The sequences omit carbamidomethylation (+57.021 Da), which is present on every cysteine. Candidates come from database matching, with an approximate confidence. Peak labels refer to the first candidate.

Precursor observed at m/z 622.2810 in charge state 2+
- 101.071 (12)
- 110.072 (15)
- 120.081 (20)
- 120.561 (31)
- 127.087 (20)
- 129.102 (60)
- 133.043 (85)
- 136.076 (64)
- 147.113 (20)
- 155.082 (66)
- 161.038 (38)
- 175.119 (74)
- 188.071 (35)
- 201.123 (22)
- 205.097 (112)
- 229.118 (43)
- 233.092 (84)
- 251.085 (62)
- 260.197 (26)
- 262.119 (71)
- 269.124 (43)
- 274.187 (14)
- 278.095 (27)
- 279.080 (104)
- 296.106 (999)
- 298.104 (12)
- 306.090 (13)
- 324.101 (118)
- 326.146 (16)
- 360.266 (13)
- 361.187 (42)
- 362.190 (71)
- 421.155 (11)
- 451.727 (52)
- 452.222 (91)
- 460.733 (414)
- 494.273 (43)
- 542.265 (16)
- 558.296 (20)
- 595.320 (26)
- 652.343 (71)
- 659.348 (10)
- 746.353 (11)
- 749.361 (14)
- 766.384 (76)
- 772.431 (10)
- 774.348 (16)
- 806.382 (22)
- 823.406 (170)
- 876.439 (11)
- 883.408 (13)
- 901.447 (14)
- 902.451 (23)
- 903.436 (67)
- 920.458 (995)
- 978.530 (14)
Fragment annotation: 175.119 (y1 +R), 274.187 (y2 +V), 494.273 (y4 +GY), 595.320 (y5 +T), 652.343 (y6 +G), 766.384 (y7 +N), 823.406 (y8 +G), 920.458 (y9 +P), 460.733 (y9^2), 542.265 (y10^2 +Y), 324.101 (b2 +CY), 421.155 (b3 +P), 749.361 (y7-NH3), 806.382 (y8-NH3), 902.451 (y9-H2O), 903.436 (y9-NH3), 451.727 (y9-H2O^2), 452.222 (y9-NH3^2), 306.090 (b2-H2O), 133.043 (a1), 296.106 (a2), 127.087 (internal PG-CO), 155.082 (internal PG), 269.124 (internal PGN), 326.146 (internal PGNG), 136.076 (immonium Y)
Sequences that fit:
#1 CYPGNGTGYVR	very high, 99%
PTMs: only the fixed ones | Molecular formula: C53H78N16O17S | Monoisotopic mass: 1242.5452 Da | Precursor error: +1.8 ppm | Cleavages seen: 9 of 10

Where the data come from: Sample species: Homo sapiens. Fragment ions were generated by HCD.